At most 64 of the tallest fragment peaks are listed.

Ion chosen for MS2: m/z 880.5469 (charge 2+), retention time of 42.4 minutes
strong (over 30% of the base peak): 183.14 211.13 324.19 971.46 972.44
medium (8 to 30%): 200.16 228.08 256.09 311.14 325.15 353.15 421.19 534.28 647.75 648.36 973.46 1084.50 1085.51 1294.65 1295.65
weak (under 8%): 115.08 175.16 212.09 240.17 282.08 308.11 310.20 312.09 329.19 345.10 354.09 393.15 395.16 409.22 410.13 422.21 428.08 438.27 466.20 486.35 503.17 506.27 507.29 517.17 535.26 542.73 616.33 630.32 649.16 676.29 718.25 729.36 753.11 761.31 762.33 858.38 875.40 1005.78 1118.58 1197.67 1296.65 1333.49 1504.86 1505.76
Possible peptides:
1) AAIPLPLLPLMLTQLR | 0.99
Mods: none
Chemical formula: C83H146N20O19S
Calculated monoisotopic mass: 1759.0794 Da
Precursor mass error: -0.1 ppm
Intensity explained: 49%
Cleavages seen: 10 of 15
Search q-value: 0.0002
Protein: Fanconi anemia group D2 protein homolog (Fancd2, Q8MYL1)
Protein positions: 212-227
Measured neutral mass: 1759.079 Da
Matched peaks: a2 115.08 | y1 175.16 | a3 228.08 | b3 256.09 | b4 353.15 | b4+i 354.09 | a5 438.27 | b5 466.20 | y8^2 486.35 | y4 517.17 | y9-H2O^2 or y9-NH3^2 534.28 | y9^2 542.73 | y5 630.32 | y11^2 647.75 | a7 648.36 | b7 676.29 | y13^2 753.11 | y6 761.31 | y8 971.46 | y8+i 972.44 | y9 1084.50 | y9+i 1085.51 | y10 1197.67 | y11 1294.65 | y13 1504.86

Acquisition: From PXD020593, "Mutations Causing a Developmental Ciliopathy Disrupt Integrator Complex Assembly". Organisms in this study: Drosophila melanogaster and Homo sapiens. Digested with trypsin. MS used: Orbitrap Fusion. The fragment scans are low resolution (about ±0.5 m/z).